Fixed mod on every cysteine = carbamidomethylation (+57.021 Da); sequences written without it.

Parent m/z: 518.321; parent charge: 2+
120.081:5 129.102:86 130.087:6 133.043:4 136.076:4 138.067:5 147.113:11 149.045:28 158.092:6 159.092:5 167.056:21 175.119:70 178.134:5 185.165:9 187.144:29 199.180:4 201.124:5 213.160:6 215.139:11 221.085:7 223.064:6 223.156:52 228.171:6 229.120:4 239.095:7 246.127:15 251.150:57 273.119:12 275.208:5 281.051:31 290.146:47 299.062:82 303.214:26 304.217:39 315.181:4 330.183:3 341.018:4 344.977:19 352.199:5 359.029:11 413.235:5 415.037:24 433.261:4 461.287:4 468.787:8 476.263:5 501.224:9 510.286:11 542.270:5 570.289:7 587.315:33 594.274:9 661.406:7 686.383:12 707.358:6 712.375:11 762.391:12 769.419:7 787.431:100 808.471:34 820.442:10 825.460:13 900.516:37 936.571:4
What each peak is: 120.08 -> Imm-F, 129.10 -> y_1-H2O, 130.09 -> y_1-NH3, 147.11 -> y_1, 159.09 -> Imm-W, 228.17 -> b_2, 275.21 -> y_2, 461.29 -> y_3, 468.79 -> y_7++, 661.41 -> y_5, 808.47 -> y_6, 936.57 -> y_7
First choice: VKFSLWKK
Match probability: 90%
Could also be: -
Modified residues: none | Theoretical neutral mass: 1034.6277 Da | Share of listed intensity explained: 16% | Bonds covered: 6 of 7 | Source protein: trypsin (cfi, A0A8C4H1E1) | Position in protein: 460-467 | Precursor neutral mass: 1034.627 Da
Likely co-fragmented peptide: HLTVPVSER, 2+, precursor 519.29. Ions: 175.12 -> y_1, 251.15 -> b_2, 352.20 -> b_3, 587.32 -> y_5, 686.38 -> y_6, 787.43 -> y_7, 900.52 -> y_8

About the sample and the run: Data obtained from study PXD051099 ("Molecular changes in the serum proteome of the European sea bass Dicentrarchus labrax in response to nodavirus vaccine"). Species sampled: Dicentrarchus labrax. Conditions of this sample: material: blood serum. The protease used was trypsin. The data come from Orbitrap Exploris 480.